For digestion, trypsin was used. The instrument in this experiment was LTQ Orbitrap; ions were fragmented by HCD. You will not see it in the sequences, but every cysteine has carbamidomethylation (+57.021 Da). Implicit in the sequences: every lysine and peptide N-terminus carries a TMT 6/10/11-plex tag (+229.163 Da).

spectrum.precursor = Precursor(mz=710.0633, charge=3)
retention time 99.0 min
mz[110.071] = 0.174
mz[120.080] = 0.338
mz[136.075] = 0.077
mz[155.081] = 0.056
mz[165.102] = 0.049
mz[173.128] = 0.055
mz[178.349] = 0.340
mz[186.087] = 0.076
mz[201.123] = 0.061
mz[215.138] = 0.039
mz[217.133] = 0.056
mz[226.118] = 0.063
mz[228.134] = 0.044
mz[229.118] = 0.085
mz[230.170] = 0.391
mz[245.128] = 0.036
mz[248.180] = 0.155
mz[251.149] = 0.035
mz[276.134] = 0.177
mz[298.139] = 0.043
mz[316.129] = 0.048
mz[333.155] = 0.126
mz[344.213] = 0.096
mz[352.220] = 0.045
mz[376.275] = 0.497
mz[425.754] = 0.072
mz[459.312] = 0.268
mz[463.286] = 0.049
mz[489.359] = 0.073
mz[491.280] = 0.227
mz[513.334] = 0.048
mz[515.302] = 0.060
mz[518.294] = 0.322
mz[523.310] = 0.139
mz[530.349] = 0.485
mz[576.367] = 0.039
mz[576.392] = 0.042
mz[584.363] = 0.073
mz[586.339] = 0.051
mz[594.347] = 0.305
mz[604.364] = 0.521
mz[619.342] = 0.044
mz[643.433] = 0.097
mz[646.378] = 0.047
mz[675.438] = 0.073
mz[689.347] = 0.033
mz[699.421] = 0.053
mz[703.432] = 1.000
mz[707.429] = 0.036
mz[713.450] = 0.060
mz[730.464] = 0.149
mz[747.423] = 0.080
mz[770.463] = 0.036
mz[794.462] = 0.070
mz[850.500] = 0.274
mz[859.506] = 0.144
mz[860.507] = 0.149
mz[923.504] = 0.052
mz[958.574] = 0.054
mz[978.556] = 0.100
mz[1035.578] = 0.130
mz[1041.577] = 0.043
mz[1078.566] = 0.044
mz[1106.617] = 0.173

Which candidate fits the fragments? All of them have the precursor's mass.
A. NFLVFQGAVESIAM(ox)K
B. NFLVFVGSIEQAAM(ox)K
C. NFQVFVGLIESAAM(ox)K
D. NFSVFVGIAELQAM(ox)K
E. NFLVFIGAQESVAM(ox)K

Pick A, NFLVFQGAVESIAM(ox)K.

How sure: firm
Peak assignments:
immonium F: 120.080
SI-28 internal: 173.128
QG internal: 186.087
SI internal: 201.123
GAV internal: 228.134
VE internal: 229.118
tag ion: 230.170
FQ internal: 276.134
FQG internal: 333.155
b1: 344.213
y1: 376.275
y2-64: 459.312
a2: 463.286
b2: 491.280
y2: 523.310
y3-64: 530.349
a3: 576.367
y3: 594.347
b3: 604.364
y4-64: 643.433
a4: 675.438
b4: 703.432
y4: 707.429
y5-64: 730.464
y5: 794.462
b5: 850.500
y6-64: 859.506
y6-64+i: 860.507
y6: 923.504
y7-64: 958.574
b6: 978.556
b7: 1035.578
b8: 1106.617